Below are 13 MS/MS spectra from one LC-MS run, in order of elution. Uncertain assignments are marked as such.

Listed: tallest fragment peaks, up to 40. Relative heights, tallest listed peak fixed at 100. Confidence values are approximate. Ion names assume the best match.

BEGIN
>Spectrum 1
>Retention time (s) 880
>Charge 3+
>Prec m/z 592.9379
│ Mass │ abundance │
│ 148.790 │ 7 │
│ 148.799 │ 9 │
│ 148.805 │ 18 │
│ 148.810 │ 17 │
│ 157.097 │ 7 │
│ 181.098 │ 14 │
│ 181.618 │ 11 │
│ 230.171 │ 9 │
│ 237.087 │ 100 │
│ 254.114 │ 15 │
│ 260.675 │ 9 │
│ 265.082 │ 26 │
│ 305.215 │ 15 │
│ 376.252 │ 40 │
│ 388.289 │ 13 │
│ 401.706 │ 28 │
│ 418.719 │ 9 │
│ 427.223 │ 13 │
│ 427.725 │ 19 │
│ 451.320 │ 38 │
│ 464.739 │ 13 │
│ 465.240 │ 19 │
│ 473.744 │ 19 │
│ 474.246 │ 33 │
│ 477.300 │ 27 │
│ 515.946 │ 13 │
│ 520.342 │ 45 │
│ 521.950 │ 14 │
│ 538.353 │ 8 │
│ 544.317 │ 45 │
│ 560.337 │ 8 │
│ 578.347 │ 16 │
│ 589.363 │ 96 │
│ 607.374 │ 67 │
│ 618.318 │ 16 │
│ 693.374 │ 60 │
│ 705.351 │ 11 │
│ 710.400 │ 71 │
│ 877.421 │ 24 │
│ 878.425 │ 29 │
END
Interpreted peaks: 451.320 y(1) +K[TMTpro], 618.318 y(2) +S[Phospho], 705.351 y(3) +S, 401.706 y(4)(2+) +P, 376.252 b(1) +[TMTpro]-A, 477.300 b(2) +T, 578.347 b(3) +T, 693.374 b(4) +D, 520.342 y(2)-H3PO4, 260.675 y(2)-H3PO4(2+), 607.374 y(3)-H3PO4, 560.337 b(3)-H2O, 877.421 b(6)-H3PO4, 305.215 whole tag
Assignment: [TMTpro]-ATTDN[Deamidated]S[Phospho]PSS[Phospho]K[TMTpro] (prob. 90%)

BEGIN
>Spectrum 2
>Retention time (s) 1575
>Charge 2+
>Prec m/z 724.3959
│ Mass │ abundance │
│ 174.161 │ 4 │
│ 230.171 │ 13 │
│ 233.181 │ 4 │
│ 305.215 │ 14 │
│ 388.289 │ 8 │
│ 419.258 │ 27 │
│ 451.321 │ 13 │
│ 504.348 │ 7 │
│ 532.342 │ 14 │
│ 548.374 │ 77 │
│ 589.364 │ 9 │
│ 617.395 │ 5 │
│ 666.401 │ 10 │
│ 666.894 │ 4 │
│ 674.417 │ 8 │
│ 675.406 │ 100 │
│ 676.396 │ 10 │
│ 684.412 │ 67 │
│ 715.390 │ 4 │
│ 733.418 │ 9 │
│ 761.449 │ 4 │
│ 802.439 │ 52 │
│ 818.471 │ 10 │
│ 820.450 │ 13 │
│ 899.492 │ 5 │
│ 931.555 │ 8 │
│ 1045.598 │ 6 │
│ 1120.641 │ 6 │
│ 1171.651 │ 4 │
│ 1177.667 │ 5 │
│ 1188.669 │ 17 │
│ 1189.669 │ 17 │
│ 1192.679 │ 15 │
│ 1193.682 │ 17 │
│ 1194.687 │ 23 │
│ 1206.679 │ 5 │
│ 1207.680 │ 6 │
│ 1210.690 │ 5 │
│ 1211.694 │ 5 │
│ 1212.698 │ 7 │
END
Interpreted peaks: 451.321 y(1) +K[TMTpro], 548.374 y(2) +P, 419.258 b(1) +[TMTpro]-N, 532.342 b(2) +L, 589.364 b(3) +G, 676.396 b(4) +S, 733.418 b(5) +G, 617.395 y(3)-H3PO4, 674.417 y(4)-H3PO4, 761.449 y(5)-H3PO4, 818.471 y(6)-H3PO4, 931.555 y(7)-H3PO4, 802.439 b(6)-H3PO4, 899.492 b(7)-H3PO4, 504.348 a(2), 675.406 p-H3PO4(2+), 715.390 p-H2O(2+), 305.215 whole tag
Assignment: [TMTpro]-NLGSGS[Phospho]PK[TMTpro] (prob. 99%)

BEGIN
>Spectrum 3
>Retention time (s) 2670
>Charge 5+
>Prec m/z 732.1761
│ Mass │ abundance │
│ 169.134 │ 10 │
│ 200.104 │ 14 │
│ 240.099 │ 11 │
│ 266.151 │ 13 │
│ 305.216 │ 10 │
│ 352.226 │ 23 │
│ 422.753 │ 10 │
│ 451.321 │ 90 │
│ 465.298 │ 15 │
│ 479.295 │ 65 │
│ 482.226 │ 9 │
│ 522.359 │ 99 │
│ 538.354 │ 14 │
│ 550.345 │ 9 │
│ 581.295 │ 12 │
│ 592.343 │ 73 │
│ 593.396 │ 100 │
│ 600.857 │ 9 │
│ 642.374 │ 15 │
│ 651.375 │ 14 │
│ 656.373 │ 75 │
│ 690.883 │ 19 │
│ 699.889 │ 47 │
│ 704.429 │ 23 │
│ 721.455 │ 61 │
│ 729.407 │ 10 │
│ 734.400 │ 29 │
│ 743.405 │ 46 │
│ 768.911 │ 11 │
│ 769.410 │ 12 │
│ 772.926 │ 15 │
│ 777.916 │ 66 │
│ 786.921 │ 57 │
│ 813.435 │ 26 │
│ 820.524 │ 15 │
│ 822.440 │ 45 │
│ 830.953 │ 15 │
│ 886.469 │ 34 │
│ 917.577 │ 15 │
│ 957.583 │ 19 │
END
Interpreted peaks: 451.321 y(1) +K[TMTpro], 522.359 y(2) +A, 593.396 y(3) +A, 721.455 y(4) +Q, 820.524 y(5) +V, 917.577 y(6) +P, 422.753 b(5)(2+), 957.583 b(6) +L, 479.295 b(6)(2+), 592.343 b(8)(2+) +PE, 656.373 b(9)(2+) +Q, 699.889 b(10)(2+) +S, 743.405 b(11)(2+) +S, 786.921 b(12)(2+) +S, 822.440 b(13)(2+) +A, 886.469 b(14)(2+) +Q, 704.429 y(4)-NH3, 550.345 y(8)-H2O(2+), 651.375 y(10)-H2O(2+), 690.883 b(10)-H2O(2+), 734.400 b(11)-H2O(2+), 777.916 b(12)-H2O(2+), 813.435 b(13)-H2O(2+), 200.104 int. AQ, 305.216 whole tag
Assignment: [TMTpro]-ARPSQLPEQSSSAQQN[Deamidated]GS[Phospho]VSDISPVQAAK[TMTpro] (prob. 70%) or [TMTpro]-ARPSQLPEQSSSAQQNGSVSDIS[Phospho]PVQAAK[TMTpro] isolated at M+1 (prob. 15%) or something else (prob. 15%)

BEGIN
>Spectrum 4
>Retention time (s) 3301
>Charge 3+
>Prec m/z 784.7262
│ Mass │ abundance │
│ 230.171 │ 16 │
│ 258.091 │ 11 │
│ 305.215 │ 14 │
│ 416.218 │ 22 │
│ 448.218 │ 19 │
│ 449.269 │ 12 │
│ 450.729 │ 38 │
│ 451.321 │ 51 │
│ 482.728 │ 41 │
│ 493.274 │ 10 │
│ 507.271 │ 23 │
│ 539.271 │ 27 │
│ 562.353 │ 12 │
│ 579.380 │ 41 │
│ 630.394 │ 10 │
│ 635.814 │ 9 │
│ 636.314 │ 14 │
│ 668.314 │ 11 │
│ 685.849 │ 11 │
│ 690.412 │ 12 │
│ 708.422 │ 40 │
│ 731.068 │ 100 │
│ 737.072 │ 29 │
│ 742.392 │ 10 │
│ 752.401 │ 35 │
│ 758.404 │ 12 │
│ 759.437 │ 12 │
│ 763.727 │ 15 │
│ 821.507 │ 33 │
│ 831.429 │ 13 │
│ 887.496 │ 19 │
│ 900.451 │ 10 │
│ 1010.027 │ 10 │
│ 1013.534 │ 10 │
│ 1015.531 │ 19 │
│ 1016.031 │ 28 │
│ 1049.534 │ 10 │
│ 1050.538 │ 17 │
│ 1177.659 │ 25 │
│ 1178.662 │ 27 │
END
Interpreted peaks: 451.321 y(1) +K[TMTpro], 579.380 y(2) +Q, 708.422 y(3) +E, 821.507 y(4) +L, 1177.659 y(7) +PC[Carbamidomethyl]V, 448.218 b(5)(2+), 562.353 y(2)-NH3, 690.412 y(3)-H2O, 831.429 b(5)-CH4SO, 482.728 b(6)-H3PO4(2+), 539.271 b(7)-H3PO4(2+), 305.215 whole tag, 1178.662 y(7)+i
Assignment: [TMTpro]-M[Oxidation]DRGN[Deamidated]S[Phospho]LPC[Carbamidomethyl]VLEQK[TMTpro] (prob. 65%) or something else (prob. 35%)

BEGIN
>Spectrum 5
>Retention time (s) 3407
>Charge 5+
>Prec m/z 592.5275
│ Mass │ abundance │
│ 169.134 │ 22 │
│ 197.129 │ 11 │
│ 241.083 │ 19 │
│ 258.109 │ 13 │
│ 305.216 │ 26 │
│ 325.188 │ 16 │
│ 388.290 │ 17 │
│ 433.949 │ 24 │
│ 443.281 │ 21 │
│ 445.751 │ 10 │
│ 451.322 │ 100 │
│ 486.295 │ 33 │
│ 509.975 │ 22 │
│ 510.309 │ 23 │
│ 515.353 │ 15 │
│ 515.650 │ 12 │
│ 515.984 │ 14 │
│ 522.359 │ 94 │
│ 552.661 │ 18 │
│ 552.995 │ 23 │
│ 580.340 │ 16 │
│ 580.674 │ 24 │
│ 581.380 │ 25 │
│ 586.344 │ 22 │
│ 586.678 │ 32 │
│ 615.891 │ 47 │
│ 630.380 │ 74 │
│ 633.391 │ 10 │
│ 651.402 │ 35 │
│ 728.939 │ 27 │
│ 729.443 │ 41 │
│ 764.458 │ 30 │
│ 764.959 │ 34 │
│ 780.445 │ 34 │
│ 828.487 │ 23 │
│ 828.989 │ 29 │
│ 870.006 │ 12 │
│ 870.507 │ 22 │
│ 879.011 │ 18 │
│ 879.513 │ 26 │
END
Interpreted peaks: 451.322 y(1) +K[TMTpro], 522.359 y(2) +A, 651.402 y(3) +E, 780.445 y(4) +E, 515.353 b(2) +[TMTpro]-PL, 630.380 b(3) +D, 729.443 b(4) +V, 581.380 b(5)(2+) +K[TMTpro], 633.391 y(3)-H2O, 445.751 y(5)-H2O(2+), 615.891 b(6)-H3PO4(2+), 728.939 b(8)-H3PO4(2+), 764.458 b(9)-H3PO4(2+), 828.487 b(10)-H3PO4(2+), 879.011 b(11)-H3PO4(2+), 169.134 int. PV-CO, 197.129 int. PV, 258.109 int. QE, 325.188 int. PVQ, 305.216 whole tag, 764.959 b(9)-H3PO4(2+)+i, 828.989 b(10)-H3PO4(2+)+i, 879.513 b(11)-H3PO4(2+)+i
Assignment: [TMTpro]-PLDVK[TMTpro]S[Phospho]PEAQTPVQEEAK[TMTpro] (prob. 98%)
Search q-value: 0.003

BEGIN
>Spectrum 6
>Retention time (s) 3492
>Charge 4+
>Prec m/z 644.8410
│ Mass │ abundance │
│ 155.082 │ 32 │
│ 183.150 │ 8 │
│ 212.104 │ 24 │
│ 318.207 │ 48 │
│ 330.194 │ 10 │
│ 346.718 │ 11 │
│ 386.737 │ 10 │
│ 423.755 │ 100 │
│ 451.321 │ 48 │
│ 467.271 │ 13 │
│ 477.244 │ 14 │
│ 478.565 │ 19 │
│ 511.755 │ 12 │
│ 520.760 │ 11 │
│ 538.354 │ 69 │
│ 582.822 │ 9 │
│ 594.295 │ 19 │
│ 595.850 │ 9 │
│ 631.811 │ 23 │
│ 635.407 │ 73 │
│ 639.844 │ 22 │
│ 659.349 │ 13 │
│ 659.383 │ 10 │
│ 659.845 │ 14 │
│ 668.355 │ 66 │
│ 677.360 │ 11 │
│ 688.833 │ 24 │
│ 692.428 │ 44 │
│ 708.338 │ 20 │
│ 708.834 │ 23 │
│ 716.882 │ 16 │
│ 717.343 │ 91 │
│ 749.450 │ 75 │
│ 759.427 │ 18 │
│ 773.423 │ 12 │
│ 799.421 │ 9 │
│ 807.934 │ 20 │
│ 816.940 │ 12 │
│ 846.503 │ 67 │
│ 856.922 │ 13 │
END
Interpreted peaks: 451.321 y(1) +K[TMTpro], 538.354 y(2) +S, 635.407 y(3) +P, 318.207 y(3)(2+), 692.428 y(4) +G, 346.718 y(4)(2+), 749.450 y(5) +G, 846.503 y(6) +P, 423.755 y(6)(2+), 467.271 y(7)(2+) +S, 631.811 b(8)(2+), 688.833 b(9)(2+) +N, 717.343 b(10)(2+) +G, 659.383 b(3)-H3PO4, 330.194 b(3)-H3PO4(2+), 386.737 b(4)-H3PO4(2+), 477.244 b(5)-H2O(2+), 520.760 b(6)-H2O(2+), 594.295 b(7)-H2O(2+), 582.822 b(8)-H3PO4(2+), 639.844 b(9)-H3PO4(2+), 668.355 b(10)-H3PO4(2+), 708.338 b(10)-H2O(2+), 708.834 b(10)-NH3(2+), 716.882 b(11)-H3PO4(2+), 773.423 b(12)-H3PO4(2+), 816.940 b(13)-H3PO4(2+), 856.922 b(13)-H2O(2+), 155.082 int. GP, 212.104 int. PGG
Assignment: [TMTpro]-RES[Phospho]LTSFGNGPLSPGGPSK[TMTpro] (prob. 95%)
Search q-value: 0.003

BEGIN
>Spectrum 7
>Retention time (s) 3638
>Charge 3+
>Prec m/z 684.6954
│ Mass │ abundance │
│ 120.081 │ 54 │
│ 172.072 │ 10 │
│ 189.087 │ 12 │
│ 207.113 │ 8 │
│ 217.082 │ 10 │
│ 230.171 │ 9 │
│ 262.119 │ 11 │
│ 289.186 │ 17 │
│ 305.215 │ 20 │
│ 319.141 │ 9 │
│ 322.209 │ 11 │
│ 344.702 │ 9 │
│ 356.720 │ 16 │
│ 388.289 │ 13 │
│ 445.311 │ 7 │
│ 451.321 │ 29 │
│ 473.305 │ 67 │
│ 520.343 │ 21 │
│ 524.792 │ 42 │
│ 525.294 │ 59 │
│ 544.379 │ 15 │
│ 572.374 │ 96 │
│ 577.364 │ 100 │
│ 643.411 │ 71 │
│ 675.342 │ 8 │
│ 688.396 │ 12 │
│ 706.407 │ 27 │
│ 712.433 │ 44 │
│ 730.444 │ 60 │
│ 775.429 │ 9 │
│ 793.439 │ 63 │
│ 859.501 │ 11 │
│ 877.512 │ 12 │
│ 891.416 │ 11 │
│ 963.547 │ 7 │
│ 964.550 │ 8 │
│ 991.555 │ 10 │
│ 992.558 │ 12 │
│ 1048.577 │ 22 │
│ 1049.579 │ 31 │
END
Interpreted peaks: 451.321 y(1) +K[TMTpro], 675.342 y(3) +GS[Phospho], 891.416 y(5) +SE, 473.305 b(2) +[TMTpro]-PA, 572.374 b(3) +V, 643.411 b(4) +A, 730.444 b(5) +S, 877.512 b(6) +F, 991.555 b(7) +N, 1048.577 b(8) +G, 520.343 y(2)-H3PO4, 577.364 y(3)-H3PO4, 289.186 y(3)-H3PO4(2+), 706.407 y(4)-H3PO4, 793.439 y(5)-H3PO4, 963.547 y(7)-H3PO4, 712.433 b(5)-H2O, 859.501 b(6)-H2O, 445.311 a(2), 544.379 a(3), 172.072 int. NG, 189.087 int. SE-CO, 217.082 int. SE, 262.119 int. FN, 319.141 int. FNG, 120.081 immonium F, 305.215 whole tag, 964.550 y(7)-H3PO4+i, 992.558 b(7)+i
Assignment: [TMTpro]-PAVASFNGLSEGS[Phospho]K[TMTpro] (prob. 99%)
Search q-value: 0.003

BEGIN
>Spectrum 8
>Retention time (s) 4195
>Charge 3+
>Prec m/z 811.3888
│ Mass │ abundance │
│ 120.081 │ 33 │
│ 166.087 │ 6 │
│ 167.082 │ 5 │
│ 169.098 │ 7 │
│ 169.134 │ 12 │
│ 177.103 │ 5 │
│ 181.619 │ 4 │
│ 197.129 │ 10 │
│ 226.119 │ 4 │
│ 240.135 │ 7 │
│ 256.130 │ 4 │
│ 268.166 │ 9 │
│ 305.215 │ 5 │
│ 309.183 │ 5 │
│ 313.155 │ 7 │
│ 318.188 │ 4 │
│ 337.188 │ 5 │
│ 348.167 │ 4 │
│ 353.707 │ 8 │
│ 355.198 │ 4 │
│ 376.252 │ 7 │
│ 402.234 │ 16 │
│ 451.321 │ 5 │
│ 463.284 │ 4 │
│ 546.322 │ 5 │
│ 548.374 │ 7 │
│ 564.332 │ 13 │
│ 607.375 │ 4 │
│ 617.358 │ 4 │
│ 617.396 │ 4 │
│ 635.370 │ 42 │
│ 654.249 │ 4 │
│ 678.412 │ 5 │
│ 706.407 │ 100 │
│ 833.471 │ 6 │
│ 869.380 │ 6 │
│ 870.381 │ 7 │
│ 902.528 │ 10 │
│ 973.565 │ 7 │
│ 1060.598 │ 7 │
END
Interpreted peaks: 166.087 y(1) +F, 313.155 y(2) +F, 869.380 y(10), 376.252 b(1) +[TMTpro]-A, 463.284 b(2) +S, 564.332 b(3) +T, 635.370 b(4) +A, 706.407 b(5) +A, 902.528 b(7) +PV, 973.565 b(8) +A, 1060.598 b(9) +S, 546.322 b(3)-H2O, 617.358 b(4)-H2O, 607.375 a(4), 678.412 a(5), 169.098 int. AP, 169.134 int. PV-CO, 197.129 int. PV, 240.135 int. AAP, 256.130 int. ASP, 268.166 int. APV, 337.188 int. PAAP, 355.198 int. PVAS, 120.081 immonium F, 305.215 whole tag, 870.381 y(10)+i
Assignment: [TMTpro]-ASTAAPVASPAAPS[Phospho]PGSSGGGGFF (prob. 80%) or something else (prob. 20%)

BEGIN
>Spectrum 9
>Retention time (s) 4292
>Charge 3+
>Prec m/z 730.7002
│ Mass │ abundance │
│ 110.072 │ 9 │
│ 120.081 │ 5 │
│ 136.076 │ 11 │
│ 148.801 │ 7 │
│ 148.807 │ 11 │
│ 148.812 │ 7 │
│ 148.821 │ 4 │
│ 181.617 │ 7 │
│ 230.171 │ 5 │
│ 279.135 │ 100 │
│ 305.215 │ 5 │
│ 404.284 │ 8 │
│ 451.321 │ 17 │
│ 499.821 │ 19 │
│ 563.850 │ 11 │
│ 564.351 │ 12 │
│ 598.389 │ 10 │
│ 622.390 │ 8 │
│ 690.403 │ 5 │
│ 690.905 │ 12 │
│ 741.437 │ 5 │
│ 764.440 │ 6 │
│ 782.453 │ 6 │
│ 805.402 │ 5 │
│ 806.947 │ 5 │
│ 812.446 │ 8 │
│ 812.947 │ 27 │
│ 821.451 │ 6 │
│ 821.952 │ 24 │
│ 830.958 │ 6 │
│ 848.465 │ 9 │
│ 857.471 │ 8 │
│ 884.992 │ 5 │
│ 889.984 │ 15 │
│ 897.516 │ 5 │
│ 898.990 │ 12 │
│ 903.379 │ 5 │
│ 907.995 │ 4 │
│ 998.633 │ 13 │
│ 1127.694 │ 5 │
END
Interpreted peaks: 279.135 y(2) +PY, 404.284 b(1) +[TMTpro]-V, 998.633 b(6), 499.821 b(6)(2+), 563.850 b(7)(2+) +Q, 690.403 b(10)-H3PO4(2+), 821.451 b(12)-H3PO4(2+), 120.081 immonium F, 136.076 immonium Y, 305.215 whole tag, 564.351 b(7)(2+)+i
Assignment: [TMTpro]-VIRPLDQPSS[Phospho]FDATPY (prob. 45%) or [TMTpro]-VIRPLDQPS[Phospho]SFDATPY (prob. 40%) or something else (prob. 15%)
These differ only in where the modification sits.

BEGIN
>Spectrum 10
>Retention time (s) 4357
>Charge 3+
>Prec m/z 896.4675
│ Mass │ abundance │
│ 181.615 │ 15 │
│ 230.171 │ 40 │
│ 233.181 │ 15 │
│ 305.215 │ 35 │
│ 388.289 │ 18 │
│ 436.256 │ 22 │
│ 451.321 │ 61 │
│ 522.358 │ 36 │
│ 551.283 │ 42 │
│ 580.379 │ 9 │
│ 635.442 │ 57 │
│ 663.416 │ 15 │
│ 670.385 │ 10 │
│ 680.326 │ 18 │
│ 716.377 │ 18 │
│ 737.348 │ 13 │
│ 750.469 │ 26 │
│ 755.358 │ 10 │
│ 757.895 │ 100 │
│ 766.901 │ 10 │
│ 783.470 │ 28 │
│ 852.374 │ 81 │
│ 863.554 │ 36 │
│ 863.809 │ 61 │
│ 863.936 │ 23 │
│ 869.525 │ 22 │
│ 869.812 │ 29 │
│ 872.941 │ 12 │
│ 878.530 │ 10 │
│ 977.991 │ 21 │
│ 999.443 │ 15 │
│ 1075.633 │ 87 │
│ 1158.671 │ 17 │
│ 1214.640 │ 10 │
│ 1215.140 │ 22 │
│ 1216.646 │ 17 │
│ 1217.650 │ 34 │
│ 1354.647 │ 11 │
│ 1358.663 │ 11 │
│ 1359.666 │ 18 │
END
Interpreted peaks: 451.321 y(1) +K[TMTpro], 522.358 y(2) +A, 635.442 y(3) +L, 750.469 y(4) +D, 863.554 y(5) +I, 1075.633 y(7) +PD, 436.256 b(1) +[TMTpro]-M, 551.283 b(2) +D, 680.326 b(3) +E, 737.348 b(4) +G, 852.374 b(5) +N[Deamidated], 999.443 b(6) +F, 716.377 b(7)(2+) +K[TMTpro], 1158.671 y(8)-H3PO4, 869.525 y(10)-H3PO4(2+), 757.895 b(8)-H3PO4(2+), 863.936 b(10)-H3PO4(2+), 977.991 b(12)-H3PO4(2+), 863.809 p-H3PO4(3+), 580.379 int. FK[TMTpro], 305.215 whole tag
Assignment: [TMTpro]-MDEGN[Deamidated]FK[TMTpro]T[Phospho]PDIDLAK[TMTpro] (prob. 90%)

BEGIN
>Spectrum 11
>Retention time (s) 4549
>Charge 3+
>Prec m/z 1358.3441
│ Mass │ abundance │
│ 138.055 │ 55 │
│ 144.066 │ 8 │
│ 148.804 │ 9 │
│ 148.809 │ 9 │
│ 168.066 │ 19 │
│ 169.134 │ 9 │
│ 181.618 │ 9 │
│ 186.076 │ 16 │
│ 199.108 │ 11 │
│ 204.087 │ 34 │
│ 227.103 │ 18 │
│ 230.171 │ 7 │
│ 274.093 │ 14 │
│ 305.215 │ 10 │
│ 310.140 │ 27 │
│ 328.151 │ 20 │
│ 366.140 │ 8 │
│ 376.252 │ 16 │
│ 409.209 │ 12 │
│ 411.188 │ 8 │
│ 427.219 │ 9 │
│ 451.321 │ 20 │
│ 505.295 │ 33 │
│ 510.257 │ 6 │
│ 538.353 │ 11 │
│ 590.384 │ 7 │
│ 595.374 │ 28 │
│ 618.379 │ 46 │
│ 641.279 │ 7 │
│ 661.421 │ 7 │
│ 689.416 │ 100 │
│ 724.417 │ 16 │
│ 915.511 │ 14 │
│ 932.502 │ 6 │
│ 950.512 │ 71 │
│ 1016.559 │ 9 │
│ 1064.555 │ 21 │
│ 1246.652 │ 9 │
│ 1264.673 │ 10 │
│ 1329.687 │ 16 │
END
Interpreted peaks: 451.321 y(1) +K[TMTpro], 538.353 y(2) +S, 595.374 y(3) +G, 724.417 y(4) +E, 950.512 y(6) +PE, 1064.555 y(7) +N, 1264.673 y(9) +SL, 376.252 b(1) +[TMTpro]-A, 505.295 b(2) +E, 618.379 b(3) +L, 689.416 b(4) +A, 915.511 b(6) +PE, 1016.559 b(7) +T, 1246.652 b(9) +TE, 932.502 y(6)-H2O, 1329.687 b(10)-H3PO4, 590.384 a(3), 661.421 a(4), 199.108 int. TP, 227.103 int. PE, 310.140 int. PET-H2O, 328.151 int. PET, 427.219 int. PVET, 305.215 whole tag
Assignment: [TMTpro]-AELAPETTET[Phospho]PVETPETVQATDLSLNPEEGSK[TMTpro] isolated at M+1 (prob. 55%) or [TMTpro]-AELAPETTETPVET[Phospho]PETVQATDLSLNPEEGSK[TMTpro] isolated at M+1 (prob. 20%) or [TMTpro]-AELAPETTETPVETPETVQAT[Phospho]DLSLNPEEGSK[TMTpro] isolated at M+1 (prob. 5%) or something else (prob. 20%)
These differ only in where the modification sits.

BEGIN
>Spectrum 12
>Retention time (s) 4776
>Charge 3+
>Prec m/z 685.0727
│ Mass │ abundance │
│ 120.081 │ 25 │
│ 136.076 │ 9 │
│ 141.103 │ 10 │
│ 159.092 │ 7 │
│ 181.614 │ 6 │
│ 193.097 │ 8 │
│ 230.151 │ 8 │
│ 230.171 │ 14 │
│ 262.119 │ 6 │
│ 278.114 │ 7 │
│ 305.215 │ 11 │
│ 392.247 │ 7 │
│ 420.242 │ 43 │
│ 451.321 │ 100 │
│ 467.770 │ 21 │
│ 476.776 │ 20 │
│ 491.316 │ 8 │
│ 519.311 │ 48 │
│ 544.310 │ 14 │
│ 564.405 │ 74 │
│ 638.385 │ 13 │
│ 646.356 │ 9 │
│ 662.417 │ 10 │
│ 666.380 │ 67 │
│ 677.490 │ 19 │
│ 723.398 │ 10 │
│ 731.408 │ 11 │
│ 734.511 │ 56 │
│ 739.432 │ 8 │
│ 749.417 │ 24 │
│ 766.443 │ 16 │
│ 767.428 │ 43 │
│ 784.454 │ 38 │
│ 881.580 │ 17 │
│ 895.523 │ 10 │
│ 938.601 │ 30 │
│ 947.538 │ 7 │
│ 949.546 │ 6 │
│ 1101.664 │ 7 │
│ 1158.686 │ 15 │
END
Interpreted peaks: 451.321 y(1) +K[TMTpro], 564.405 y(2) +I, 677.490 y(3) +L, 734.511 y(4) +G, 881.580 y(5) +F, 938.601 y(6) +G, 1101.664 y(7) +Y, 1158.686 y(8) +G, 895.523 b(5), 476.776 b(6)(2+) +G, 467.770 b(6)-H2O(2+), 262.119 int. GFG, 278.114 int. GYG, 120.081 immonium F, 136.076 immonium Y, 305.215 whole tag
Assignment: DVFTK[TMTpro]GYGFGLIK[TMTpro] (prob. 99%)

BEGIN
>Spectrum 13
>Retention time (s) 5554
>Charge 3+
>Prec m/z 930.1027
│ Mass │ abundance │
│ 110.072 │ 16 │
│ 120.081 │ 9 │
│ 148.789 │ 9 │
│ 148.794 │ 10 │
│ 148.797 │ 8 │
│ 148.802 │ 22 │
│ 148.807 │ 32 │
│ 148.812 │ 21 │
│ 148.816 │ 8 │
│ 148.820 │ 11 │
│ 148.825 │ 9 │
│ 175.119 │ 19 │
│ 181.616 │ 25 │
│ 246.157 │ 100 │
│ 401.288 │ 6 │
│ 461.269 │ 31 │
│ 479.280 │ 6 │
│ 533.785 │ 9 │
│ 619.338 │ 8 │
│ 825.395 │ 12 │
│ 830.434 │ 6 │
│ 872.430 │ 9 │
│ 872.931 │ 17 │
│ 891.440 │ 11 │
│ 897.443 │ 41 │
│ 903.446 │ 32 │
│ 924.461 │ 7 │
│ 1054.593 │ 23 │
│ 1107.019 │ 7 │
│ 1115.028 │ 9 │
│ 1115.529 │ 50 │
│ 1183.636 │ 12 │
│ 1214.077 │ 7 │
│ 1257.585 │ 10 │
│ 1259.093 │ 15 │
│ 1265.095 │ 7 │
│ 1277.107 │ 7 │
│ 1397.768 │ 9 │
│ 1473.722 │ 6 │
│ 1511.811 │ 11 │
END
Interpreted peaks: 175.119 y(1) +R, 246.157 y(2) +A, 825.395 y(7), 924.461 y(8) +V, 872.430 y(15)(2+), 1115.028 y(19)(2+), 461.269 b(2)-H3PO4, 1115.529 b(17)-H3PO4(2+), 120.081 immonium F, 872.931 y(15)(2+)+i
Assignment: [TMTpro]-SS[Phospho]PC[Carbamidomethyl]LDRDNSSFLVSFMVDAR isolated at M+1 (prob. 75%) or [TMTpro]-S[Phospho]SPC[Carbamidomethyl]LDRDNSSFLVSFMVDAR isolated at M+1 (prob. 10%) or something else (prob. 15%)
These differ only in where the modification sits.

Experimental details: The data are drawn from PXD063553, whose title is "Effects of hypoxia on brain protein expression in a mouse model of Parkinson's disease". The sample under study is from Mus musculus. The study tests whether chronic continuous hypoxia (11% oxygen) prevents neurodegeneration in a mouse Parkinson's disease model made by intrastriatal injection of alpha-synuclein preformed fibrils, with alpha-synuclein monomer as the control. Substantia nigra proteomes and phosphoproteomes from four groups (monomer or fibril injection, each under normoxia or hypoxia) were quantified by TMTpro multiplexing. Substantia nigra lysed in urea/SDS EPPS buffer, reduced, alkylated, SP3 cleanup, Lys-C/trypsin digestion, TMTpro labelling and pooling; Fe-NTA phosphopeptide enrichment, flow-through for total proteome with basic reversed-phase fractionation; Orbitrap Fusion Lumos/Eclipse LC-MS/MS. Conditions of this sample: strain: C57BL/6J; material: substantia nigra; extract: phosphopeptide enrichment (Fe-NTA); method: TMTpro multiplex, Orbitrap LC-MS/MS; mixed conditions: alpha-synuclein monomer or preformed fibril injection, normoxia (21% oxygen) or hypoxia (11% oxygen). Enzymatic digestion was performed using trypsin. Fragmentation method: HCD.